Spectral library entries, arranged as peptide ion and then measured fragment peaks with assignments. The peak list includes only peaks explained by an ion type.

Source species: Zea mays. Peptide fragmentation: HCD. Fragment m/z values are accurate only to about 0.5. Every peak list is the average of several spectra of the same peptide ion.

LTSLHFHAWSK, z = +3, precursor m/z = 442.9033
147.1 <25> "y(1)"
159.1 <27> "W immonium"
187.1 <100> "a(2)"
215.2 <9> "b(2)"
216.2 <10> "y(2)-H2O"
234.2 <28> "y(2)"
397.3 <26> "b(4)-H2O"
415.3 <6> "b(4)"
420.3 <13> "y(3)"
456.9 <30> "y(7)++"
491.3 <16> "y(4)"
556.7 <6> "y(9)++"
607.5 <11> "y(10)++"
628.4 <18> "y(5)"
629.5 <7> "y(5) 13C"
775.5 <25> "y(6)"
776.5 <10> "y(6) 13C"
912.5 <14> "y(7)"
ID confidence: secure

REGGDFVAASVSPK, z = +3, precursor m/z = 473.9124
147.1 <9> "y(1)"
226.3 <9> "y(2)-H2O"
244.2 <37> "y(2)"
331.3 <23> "y(3)"
400.3 <3> "b(4)"
430.4 <5> "y(4)"
498.3 <5> "b(5)-NH3"
515.3 <100> "b(5)"
516.3 <16> "b(5) 13C"
517.4 <25> "y(5)"
518.3 <4> "y(5) 13C"
570.4 <3> "y(6)-H2O"
588.4 <27> "y(6)"
589.4 <5> "y(6) 13C"
634.4 <9> "a(6)"
641.5 <4> "y(7)-H2O"
659.5 <51> "y(7)"
660.5 <9> "y(7) 13C"
662.4 <96> "b(6)"
663.4 <18> "b(6) 13C"
733.5 <17> "a(7)"
758.5 <3> "y(8)"
761.4 <25> "b(7)"
762.4 <6> "b(7) 13C"
832.5 <7> "b(8)"
833.5 <2> "b(8) 13C"
ID confidence: secure